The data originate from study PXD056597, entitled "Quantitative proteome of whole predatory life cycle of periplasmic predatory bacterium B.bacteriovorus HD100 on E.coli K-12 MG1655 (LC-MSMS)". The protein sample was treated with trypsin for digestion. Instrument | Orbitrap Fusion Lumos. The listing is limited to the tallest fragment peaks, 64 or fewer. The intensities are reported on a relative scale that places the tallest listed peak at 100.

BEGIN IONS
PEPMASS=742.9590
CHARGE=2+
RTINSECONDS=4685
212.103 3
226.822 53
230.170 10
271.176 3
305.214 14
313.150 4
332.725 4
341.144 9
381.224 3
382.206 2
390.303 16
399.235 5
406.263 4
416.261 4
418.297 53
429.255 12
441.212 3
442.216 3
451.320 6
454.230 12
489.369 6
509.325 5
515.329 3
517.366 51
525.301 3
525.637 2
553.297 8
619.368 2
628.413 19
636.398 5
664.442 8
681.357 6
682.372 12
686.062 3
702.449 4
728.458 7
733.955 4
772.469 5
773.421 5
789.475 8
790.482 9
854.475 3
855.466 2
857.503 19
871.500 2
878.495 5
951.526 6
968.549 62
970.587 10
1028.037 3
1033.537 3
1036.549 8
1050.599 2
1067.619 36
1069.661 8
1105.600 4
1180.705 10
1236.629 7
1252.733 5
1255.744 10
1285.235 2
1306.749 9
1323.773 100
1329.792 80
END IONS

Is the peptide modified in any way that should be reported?
Yes, a TMTpro tag on the N-terminus.

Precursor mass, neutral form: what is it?
That works out to 1483.903 Da: (m/z − 1.00728) × 2.

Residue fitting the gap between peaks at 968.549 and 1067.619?
gap=99.070; residue=valine (V); residue mass=99.068

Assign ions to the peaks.
y_3 416.26
y_4 515.33
y_5 628.41
y_7 871.50
y_8 968.55
y_9 1067.62
b_1 418.30
b_2 517.37
b_4 728.46
b_5 857.50
b_6 970.59
b_7 1069.66
y_2-NH3 271.18
y_3-NH3 399.24
y_7-NH3 854.48
y_8-NH3 951.53
y_9-NH3 1050.60
a_1 390.30
a_2 489.37
p-H2O++ 733.96
internal PN 212.10
internal PNE 341.14
internal PNEL 454.23
internal PNELV 553.30
internal PNELVQ 681.36
whole tag 305.21

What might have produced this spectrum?
[TMTpro]-IVPNELVQLR, probability 99%
Likely co-fragmented peptide: [TMTpro]-TFEPVIMYYDGK[TMTpro]R [z=3] - y_3 664.44, b_3 682.37, b_5 878.50, y_6 1105.60, y_7 1236.63